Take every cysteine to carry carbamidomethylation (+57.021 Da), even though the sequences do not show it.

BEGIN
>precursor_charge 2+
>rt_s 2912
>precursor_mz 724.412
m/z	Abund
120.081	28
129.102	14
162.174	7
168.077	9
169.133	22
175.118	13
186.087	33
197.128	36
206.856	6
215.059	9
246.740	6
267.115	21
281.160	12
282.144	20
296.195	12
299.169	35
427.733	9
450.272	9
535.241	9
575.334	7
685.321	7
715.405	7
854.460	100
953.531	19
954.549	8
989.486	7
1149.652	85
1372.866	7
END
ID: QGLPVVPQGHLFR
Conf.: 90%
Formula: C67H106N20O16
Calculated monoisotopic mass: 1446.8096 Da
Cleavages seen: 5 of 12
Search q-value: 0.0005
Protein: Translation initiation factor 5A-like N-terminal domain-containing protein (ASPBRDRAFT_29489, A0A1L9ULJ6)
Stretches of unproven order: Q1-G2, P4-V5, P7-F12
Peaks accounted for:
| m/z | ion |
|---|---|
| 120.081 | F immonium |
| 168.077 | b2-H2O |
| 169.133 | PV-CO internal |
| 175.118 | y1 |
| 186.087 | b2 |
| 197.128 | PV internal |
| 281.160 | b3-H2O |
| 282.144 | b3-NH3 |
| 296.195 | PVV internal |
| 299.169 | b3 |
| 427.733 | y7++ |
| 575.334 | y10++ |
| 715.405 | precursor-H2O++ |
| 854.460 | y7 |
| 953.531 | y8 |
| 1149.652 | y10 |

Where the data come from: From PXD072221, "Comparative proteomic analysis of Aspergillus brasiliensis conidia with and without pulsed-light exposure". Source species: Aspergillus brasiliensis CBS 101740. Conditions of this sample: strain: CBS 101740; material: conidia; treatment: untreated control; dose: 0 J/cm2. Peptides were produced with trypsin as the protease. The experiment used Q Exactive HF as its mass spectrometer.